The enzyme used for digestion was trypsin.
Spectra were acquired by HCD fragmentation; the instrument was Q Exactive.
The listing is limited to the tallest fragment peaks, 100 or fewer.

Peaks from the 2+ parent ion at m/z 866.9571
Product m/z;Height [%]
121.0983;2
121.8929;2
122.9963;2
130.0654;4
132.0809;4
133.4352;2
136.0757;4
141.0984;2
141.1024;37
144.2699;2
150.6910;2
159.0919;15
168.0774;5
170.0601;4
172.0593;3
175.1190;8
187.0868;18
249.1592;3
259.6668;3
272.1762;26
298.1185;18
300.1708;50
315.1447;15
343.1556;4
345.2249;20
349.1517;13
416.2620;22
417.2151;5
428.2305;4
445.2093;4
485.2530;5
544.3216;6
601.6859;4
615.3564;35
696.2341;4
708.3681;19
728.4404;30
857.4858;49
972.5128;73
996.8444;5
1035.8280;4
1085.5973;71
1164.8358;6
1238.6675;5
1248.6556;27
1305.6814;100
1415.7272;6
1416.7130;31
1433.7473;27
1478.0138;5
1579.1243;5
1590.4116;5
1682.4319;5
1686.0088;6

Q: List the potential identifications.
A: LWQGYLDELAQAGLR [99%]

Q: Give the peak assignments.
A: 175.1190: y1 | 345.2249: y3 | 416.2620: y4 | 544.3216: y5 | 615.3564: y6 | 728.4404: y7 | 857.4858: y8 | 972.5128: y9 | 1085.5973: y10 | 1248.6556: y11 | 1305.6814: y12 | 1433.7473: y13 | 300.1708: b2 | 428.2305: b3 | 485.2530: b4 | 1415.7272: y13-H2O | 1416.7130: y13-NH3 | 708.3681: y13-H2O^2 | 272.1762: a2 | 315.1447: WQ internal | 349.1517: QGY internal | 136.0757: Y immonium | 159.0919: W immonium

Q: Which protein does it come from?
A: 1-(5-phosphoribosyl)-5-((5-phosphoribosylamino)methylideneamino)imidazole-4-carboxamide isomerase (THSYN_09075, A0A2K8U675), residues 100 to 114.

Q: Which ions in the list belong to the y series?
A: y1, y3, y4, y5, y6, y7, y8, y9, y10, y11, y12 and y13.

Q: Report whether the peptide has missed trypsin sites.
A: Count: 0.